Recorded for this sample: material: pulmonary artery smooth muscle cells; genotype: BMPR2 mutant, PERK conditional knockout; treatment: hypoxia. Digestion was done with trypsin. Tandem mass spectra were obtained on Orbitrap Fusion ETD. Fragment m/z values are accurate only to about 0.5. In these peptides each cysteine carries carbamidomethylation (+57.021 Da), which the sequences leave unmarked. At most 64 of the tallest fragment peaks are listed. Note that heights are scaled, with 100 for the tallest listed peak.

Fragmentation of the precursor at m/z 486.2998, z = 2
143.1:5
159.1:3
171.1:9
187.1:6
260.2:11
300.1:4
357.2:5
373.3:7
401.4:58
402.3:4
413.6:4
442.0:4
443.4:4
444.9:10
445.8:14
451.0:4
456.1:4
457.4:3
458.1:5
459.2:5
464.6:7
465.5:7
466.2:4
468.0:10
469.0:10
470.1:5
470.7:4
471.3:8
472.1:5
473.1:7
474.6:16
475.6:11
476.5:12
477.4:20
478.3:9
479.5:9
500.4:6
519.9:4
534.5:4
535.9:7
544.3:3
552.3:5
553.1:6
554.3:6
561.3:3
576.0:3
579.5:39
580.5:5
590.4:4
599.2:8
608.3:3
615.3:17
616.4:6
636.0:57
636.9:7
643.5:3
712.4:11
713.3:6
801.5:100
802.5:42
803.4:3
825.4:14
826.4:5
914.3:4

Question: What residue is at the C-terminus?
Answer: Lysine, i.e. K.

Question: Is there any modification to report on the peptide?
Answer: No.

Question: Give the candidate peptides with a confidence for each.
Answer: GIWELLLK
Match probability: 99%

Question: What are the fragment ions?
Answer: y6 801.5; y6(2+) 401.4; y6 M+1 802.5; precursor-18(2+) 477.4; y5 615.3; b7 825.4; b6 712.4; y2 260.2; b2 171.1; b5 599.2; y3 373.3; b6 M+1 713.3; y5 M+1 616.4; b7 M+1 826.4; b3 357.2; a2 143.1; imm(W) 159.1